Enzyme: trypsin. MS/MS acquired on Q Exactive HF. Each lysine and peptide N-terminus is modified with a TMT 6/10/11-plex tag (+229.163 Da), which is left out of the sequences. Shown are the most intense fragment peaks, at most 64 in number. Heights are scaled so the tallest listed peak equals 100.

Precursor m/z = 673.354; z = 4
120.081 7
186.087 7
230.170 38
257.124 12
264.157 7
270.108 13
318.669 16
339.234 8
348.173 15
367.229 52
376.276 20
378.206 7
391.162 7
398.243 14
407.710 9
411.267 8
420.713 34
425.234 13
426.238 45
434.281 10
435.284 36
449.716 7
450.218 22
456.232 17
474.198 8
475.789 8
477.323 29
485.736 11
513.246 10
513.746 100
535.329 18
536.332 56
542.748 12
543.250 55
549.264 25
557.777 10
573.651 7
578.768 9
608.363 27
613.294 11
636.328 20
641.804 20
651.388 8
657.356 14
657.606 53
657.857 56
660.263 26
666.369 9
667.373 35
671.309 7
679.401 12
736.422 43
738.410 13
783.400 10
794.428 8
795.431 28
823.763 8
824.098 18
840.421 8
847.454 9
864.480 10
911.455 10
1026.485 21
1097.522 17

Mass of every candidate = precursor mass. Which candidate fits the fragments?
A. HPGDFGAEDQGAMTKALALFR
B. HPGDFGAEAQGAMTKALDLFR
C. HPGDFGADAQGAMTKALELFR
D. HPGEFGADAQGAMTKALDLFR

HPGDFGADAQGAMTKALELFR (C). How many b and y ions does each candidate match? 9 for A, 10 for B, 14 for C and 3 for D.

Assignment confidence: confident, 99%
Interpreted peaks:
b1	367.229
b4	636.328
b4^2	318.669
b5	783.400
b6	840.421
b6^2	420.713
b7	911.455
b7^2	456.232
b8	1026.485
b8^2	513.746
b9	1097.522
b9^2	549.264
b10^2	613.294
b11^2	641.804
a1	339.234
internal AQG	257.124
internal PGD	270.108
internal DFGA	391.162
internal PGDFG	474.198
imm. F	120.081
intact tag	230.170